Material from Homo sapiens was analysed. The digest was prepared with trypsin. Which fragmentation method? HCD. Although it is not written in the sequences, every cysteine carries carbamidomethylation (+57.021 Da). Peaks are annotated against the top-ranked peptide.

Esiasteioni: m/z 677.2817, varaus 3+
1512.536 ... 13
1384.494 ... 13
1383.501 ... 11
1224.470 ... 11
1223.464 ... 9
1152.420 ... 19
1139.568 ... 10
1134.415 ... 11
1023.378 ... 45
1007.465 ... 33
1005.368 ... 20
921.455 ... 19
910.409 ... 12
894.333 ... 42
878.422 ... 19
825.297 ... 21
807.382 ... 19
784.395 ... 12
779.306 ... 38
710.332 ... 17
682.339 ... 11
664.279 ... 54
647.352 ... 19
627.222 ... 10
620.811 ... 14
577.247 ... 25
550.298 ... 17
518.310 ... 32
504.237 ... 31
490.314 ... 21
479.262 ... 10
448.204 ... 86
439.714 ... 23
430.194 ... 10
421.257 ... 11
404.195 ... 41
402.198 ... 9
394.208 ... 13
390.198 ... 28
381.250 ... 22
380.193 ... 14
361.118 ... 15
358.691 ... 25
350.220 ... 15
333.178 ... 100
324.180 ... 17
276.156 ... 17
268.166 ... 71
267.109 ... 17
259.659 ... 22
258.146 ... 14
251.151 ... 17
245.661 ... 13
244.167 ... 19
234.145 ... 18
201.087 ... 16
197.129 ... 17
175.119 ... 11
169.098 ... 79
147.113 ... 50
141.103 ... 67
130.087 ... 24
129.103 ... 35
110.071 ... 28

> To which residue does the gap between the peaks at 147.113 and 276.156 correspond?
Gap: 129.043 | Match: glutamate (E) | Residue mass: 129.043

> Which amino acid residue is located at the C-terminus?
That is lysine (K).

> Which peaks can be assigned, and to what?
110.07 imm(H); 129.10 y1-H2O; 130.09 y1-NH3; 141.10 a2; 147.11 y1; 169.10 b2; 201.09 int(AE); 251.15 int(IH); 258.15 y2-H2O; 259.66 b5++; 267.11 int(HE); 268.17 b3; 276.16 y2; 324.18 b6++; 333.18 y3; 350.22 int(VIH); 361.12 int(ECA); 380.19 int(IHE); 381.25 b4; 404.20 b7++; 421.26 int(AVIH); 430.19 y4-H2O; 439.71 b8++; 448.20 y4; 479.26 int(VIHE); 490.31 a5; 504.24 b9++; 518.31 b5; 577.25 y5; 647.35 b6; 664.28 y6; 779.31 y7; 807.38 b7; 825.30 y14++; 878.42 b8; 894.33 y8; 1005.37 y9-H2O; 1007.47 b9; 1023.38 y9; 1134.42 y10-H2O; 1152.42 y10; 1223.46 y11; 1224.47 y11 iso1; 1512.54 y13

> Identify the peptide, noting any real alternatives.
PAVIHECAEEDDSEN[+0.9840]GEK - secure, 99%